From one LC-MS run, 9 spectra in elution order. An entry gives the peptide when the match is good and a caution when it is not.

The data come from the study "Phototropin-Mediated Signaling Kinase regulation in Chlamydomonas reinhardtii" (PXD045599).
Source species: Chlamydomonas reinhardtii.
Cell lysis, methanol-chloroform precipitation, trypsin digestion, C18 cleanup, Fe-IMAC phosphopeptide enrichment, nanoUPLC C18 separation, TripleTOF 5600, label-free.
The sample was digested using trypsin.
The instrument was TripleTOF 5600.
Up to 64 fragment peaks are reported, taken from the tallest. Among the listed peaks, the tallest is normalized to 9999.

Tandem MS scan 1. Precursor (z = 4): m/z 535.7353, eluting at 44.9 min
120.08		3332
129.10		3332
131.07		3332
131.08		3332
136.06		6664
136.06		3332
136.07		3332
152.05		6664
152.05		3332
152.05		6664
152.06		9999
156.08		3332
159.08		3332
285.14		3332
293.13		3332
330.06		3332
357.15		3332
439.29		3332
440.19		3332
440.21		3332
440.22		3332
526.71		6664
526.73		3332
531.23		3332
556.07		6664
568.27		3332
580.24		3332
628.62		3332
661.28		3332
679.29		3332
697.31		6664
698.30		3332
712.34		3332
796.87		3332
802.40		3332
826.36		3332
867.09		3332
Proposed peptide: unassigned

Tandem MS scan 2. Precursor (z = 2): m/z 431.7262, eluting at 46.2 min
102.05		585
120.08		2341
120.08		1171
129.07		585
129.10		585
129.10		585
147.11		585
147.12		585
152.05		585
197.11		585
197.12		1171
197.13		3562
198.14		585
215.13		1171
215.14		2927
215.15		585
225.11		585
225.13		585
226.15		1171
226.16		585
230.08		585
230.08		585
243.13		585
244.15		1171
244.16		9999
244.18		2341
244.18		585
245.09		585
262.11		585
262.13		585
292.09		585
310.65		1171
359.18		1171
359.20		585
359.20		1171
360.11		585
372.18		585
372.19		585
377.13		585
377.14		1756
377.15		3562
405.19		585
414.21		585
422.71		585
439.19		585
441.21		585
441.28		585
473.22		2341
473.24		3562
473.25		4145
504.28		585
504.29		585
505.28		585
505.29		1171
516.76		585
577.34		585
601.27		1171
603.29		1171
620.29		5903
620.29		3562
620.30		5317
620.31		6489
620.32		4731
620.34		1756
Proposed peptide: unidentified

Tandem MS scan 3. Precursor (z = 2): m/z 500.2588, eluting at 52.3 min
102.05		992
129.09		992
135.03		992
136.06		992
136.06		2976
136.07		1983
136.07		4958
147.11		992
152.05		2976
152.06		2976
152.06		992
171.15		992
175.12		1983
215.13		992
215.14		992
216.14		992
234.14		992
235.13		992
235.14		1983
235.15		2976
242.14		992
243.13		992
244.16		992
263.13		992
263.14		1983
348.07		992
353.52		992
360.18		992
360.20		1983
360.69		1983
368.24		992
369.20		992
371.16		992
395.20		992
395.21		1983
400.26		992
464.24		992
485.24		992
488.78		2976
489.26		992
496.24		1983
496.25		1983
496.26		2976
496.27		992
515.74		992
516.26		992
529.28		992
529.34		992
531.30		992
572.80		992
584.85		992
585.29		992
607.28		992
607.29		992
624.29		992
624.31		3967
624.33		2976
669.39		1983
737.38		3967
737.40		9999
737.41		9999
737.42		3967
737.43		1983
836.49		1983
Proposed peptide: YVLQTYGR (70%)
Peak labels: 175.12 (y1); 235.14 (a2); 263.14 (b2); 360.20 (y6-H2O²⁺); 360.69 (y6-NH3²⁺); 369.20 (y6²⁺); 395.20 (y3); 496.25 (y4); 607.28 (y5-NH3); 624.31 (y5); 737.40 (y6)

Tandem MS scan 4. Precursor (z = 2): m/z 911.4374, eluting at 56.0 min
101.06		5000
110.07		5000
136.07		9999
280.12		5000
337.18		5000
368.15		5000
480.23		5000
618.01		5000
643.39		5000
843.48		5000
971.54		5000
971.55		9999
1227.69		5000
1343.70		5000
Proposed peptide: QAS[Phospho]LDQQGAAEQQLVR (55%)
Peak labels: 643.39 (y5); 843.48 (y7); 971.54 (y9)

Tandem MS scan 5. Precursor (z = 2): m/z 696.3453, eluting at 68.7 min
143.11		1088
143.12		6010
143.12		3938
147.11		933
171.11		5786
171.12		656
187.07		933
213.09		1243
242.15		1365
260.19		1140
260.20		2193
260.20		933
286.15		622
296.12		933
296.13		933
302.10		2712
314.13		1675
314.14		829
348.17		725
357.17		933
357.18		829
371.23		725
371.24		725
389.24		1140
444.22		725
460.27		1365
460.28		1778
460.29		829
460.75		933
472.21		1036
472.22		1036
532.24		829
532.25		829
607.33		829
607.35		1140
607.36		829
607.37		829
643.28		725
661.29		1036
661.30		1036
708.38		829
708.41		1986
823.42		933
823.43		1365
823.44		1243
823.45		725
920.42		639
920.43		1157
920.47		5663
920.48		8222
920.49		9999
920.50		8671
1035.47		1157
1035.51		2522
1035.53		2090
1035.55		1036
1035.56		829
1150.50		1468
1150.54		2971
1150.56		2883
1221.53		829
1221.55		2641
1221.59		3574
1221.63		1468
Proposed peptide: no peptide assigned

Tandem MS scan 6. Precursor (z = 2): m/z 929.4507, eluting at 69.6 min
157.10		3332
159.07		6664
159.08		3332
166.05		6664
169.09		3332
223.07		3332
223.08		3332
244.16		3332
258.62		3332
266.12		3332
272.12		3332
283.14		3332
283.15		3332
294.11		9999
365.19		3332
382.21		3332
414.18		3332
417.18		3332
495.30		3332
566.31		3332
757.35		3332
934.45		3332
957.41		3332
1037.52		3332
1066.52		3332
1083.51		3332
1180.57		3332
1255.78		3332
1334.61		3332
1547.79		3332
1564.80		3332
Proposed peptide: no reliable match

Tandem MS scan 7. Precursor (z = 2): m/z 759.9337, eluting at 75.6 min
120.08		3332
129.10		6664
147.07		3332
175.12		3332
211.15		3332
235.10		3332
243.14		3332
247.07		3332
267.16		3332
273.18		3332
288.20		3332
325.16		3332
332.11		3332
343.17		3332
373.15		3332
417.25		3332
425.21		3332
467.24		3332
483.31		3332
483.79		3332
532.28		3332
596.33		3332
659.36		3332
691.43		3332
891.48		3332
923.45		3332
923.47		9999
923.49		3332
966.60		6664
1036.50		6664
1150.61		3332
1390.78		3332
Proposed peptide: KIQLLYLDDEIR (85%)
Peak labels: 175.12 (y1); 417.25 (y3); 532.28 (y4); 923.45 (y7); 1390.78 (y11)

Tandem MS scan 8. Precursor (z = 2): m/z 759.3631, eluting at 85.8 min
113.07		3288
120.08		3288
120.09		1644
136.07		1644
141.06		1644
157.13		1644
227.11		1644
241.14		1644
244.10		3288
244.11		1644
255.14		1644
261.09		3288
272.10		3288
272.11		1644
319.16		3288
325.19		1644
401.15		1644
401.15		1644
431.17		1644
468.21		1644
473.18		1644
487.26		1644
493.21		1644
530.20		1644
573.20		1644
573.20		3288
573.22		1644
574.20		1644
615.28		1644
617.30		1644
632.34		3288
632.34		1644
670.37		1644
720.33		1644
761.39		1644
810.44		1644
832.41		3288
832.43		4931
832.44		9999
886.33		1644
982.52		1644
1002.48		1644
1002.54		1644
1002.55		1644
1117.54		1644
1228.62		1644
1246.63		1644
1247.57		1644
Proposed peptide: unidentified

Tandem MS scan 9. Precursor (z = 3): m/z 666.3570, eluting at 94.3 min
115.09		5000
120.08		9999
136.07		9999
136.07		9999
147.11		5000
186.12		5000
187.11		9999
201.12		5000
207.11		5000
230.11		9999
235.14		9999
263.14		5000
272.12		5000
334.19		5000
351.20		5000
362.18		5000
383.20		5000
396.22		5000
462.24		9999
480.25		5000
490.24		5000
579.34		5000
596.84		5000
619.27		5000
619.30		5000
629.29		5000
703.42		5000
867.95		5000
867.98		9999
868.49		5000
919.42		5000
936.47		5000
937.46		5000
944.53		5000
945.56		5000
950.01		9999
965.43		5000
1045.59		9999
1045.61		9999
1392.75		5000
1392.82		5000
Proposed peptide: VYAAAESLFTQLADELKK (60%)
Peak labels: 120.08 (F immonium); 147.11 (y1); 235.14 (a2); 263.14 (b2); 272.12 (internal-AAE); 596.84 (y10²⁺); 867.98 (y16²⁺); 944.53 (y8); 1045.59 (y9); 1392.75 (y12)